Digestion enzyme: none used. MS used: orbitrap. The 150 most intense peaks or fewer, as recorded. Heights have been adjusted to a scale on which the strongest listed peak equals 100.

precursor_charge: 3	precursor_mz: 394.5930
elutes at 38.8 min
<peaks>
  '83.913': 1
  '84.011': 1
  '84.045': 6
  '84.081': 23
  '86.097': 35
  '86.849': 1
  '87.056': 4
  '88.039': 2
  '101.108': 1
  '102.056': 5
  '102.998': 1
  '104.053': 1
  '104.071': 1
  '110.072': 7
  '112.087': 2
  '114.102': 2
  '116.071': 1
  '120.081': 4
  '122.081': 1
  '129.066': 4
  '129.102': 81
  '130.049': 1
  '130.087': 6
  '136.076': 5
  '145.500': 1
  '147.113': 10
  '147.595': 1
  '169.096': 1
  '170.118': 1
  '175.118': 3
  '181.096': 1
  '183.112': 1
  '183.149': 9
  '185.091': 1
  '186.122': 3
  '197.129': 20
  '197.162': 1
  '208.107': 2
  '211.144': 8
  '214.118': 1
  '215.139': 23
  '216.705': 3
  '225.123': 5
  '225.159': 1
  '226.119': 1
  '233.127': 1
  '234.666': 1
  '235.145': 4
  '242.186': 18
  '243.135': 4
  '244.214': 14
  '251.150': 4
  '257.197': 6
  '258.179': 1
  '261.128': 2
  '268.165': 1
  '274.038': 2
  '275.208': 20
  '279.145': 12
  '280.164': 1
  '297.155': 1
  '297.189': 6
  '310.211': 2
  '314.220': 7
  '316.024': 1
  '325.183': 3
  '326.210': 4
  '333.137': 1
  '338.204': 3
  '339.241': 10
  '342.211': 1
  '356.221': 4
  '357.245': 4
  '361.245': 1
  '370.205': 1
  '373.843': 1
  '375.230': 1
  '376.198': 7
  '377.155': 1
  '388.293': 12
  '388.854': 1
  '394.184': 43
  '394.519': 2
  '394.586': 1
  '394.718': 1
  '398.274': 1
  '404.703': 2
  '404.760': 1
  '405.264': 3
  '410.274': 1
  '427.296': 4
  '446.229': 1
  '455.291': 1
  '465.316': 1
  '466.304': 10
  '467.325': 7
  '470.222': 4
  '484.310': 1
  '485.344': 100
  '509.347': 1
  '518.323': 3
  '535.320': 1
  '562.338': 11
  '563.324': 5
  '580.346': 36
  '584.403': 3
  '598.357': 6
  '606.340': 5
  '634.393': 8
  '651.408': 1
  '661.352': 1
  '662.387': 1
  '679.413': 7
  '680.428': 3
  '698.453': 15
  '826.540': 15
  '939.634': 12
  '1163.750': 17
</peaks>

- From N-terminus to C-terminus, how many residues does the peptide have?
  Peptide length = 10 residues.

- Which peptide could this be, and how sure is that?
    EIIKNVPLKK (very strong)

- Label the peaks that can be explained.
  y1 147.113
y2 275.208
y3 388.293
y4 485.344
y5 584.403
y6 698.453
y7 826.540
y8 939.634
b2 243.135
b3 356.221
b4 484.310
b5 598.357
b9 2+ 518.323
y1-H2O 129.102
y1-NH3 130.087
y2-H2O 257.197
y2-NH3 258.179
y4-NH3 2+ 234.666
y7-NH3 2+ 405.264
b2-H2O 225.123
b3-H2O 338.204
b4-H2O 466.304
b5-H2O 580.346
b6-H2O 679.413
a1 102.056
a2 215.139
int(PL-CO) 183.149
int(NV-CO) 186.122
int(VP) 197.129
int(PL) 211.144
int(NV) 214.118
int(IK) 242.186
int(VPL) 310.211
int(PLK) 339.241
int(KNV) 342.211
imm. E-H2O 84.045
imm. K-NH3 84.081
imm. L/I 86.097
imm. N 87.056
imm. K 101.108

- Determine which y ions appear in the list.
  y1, y2, y3, y4, y5, y6, y7 and y8.

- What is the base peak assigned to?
  It is y4 at m/z 485.344: the last 4 residues (PLKK), charge 1+.

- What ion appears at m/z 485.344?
  The ion at m/z 485.344 is y4, corresponding to the last 4 residues (PLKK), charge 1+.